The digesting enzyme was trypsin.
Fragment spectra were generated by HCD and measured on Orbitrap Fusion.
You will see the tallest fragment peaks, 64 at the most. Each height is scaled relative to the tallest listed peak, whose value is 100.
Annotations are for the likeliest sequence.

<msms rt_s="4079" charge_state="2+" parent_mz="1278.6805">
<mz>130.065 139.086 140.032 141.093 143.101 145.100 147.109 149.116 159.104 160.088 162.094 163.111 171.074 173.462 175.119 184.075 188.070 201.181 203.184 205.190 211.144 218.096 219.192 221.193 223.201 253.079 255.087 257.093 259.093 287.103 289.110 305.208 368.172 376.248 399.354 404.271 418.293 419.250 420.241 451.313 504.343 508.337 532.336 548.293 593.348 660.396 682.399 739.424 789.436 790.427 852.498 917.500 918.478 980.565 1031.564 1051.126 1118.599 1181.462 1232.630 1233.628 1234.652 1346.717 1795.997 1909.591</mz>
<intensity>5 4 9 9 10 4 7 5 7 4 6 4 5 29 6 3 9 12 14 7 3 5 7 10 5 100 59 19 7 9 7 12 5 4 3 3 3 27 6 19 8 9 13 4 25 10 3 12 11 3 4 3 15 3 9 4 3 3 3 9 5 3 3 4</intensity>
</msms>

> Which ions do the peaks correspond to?
ion	m/z
y1 +K(+304.21)	451.313
y2 +G	508.337
y4 +SS	682.399
y5 +G	739.424
y6 +L	852.498
y7 +Q	980.565
b1 +(+304.21)-N	419.250
b2 +L	532.336
b3 +Q	660.396
b4 +E	789.436
b5 +E	918.478
b6 +I	1031.564
b7 +S	1118.599
b8 +D	1233.628
b9 +L	1346.717
a2	504.343
GSSG internal	289.110

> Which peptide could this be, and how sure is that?
(+304.21)-NLQEEISDLTEQLGSSGK(+304.21) (99%)

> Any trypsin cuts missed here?
It has none.

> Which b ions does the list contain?
b1, b2, b3, b4, b5, b6, b7, b8 and b9.

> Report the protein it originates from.
Myosin-7 (MYH7, P79293), residues 1504 to 1521; it is shared, with other genes numbering 22.